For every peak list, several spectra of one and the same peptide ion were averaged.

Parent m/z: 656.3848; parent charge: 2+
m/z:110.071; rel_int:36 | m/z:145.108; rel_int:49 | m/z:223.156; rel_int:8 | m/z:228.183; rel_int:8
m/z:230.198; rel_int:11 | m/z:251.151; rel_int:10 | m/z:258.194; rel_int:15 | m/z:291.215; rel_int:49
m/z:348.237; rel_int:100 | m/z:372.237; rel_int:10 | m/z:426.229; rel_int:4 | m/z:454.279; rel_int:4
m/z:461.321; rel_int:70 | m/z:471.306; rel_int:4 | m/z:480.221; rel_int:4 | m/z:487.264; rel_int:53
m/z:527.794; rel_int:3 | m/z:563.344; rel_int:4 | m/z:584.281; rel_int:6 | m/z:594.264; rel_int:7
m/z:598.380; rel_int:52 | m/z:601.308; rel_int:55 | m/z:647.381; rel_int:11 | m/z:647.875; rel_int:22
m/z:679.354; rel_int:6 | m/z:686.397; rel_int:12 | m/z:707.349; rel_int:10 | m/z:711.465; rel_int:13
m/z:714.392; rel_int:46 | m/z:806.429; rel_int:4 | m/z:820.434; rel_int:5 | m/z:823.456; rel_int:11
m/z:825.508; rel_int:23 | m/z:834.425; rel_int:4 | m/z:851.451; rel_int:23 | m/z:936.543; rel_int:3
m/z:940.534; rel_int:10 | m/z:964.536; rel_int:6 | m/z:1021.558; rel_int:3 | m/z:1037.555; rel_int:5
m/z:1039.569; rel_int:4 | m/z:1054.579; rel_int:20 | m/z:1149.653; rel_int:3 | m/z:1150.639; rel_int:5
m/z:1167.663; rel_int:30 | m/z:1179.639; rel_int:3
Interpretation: [iTRAQ4plex]-LNDNLHLGK[iTRAQ4plex], probability 0.99
Modifications: an iTRAQ 4-plex tag on the N-terminus and an iTRAQ 4-plex tag on K9
Elemental formula: C52[13C]6H98N16[15N]2O16
Theoretical neutral mass: 1310.7550 Da
Matched intensity: 89%
Protein's organism: Plasmodium falciparum
What each peak is: 110.071 [immonium H], 145.108 [cleaved tag], 223.156 [int. LH-CO], 230.198 [a(1)], 251.151 [int. LH], 258.194 [b(1)], 291.215 [y(1)], 348.237 [y(2)], 372.237 [b(2)], 426.229 [b(6)^2], 461.321 [y(3)], 480.221 [int. DNLH], 487.264 [b(3)], 527.794 [y(8)^2], 584.281 [b(4)-NH3], 598.380 [y(4)], 601.308 [b(4)], 647.381 [precursor-H2O^2], 647.875 [precursor-NH3^2], 686.397 [a(5)], 711.465 [y(5)], 714.392 [b(5)], 823.456 [a(6)], 825.508 [y(6)], 834.425 [b(6)-NH3], 851.451 [b(6)], 936.543 [a(7)], 940.534 [y(7)], 964.536 [b(7)], 1021.558 [b(8)], 1037.555 [y(8)-NH3], 1054.579 [y(8)]

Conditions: The sample is from Plasmodium falciparum. For these spectra the fragmentation method was HCD.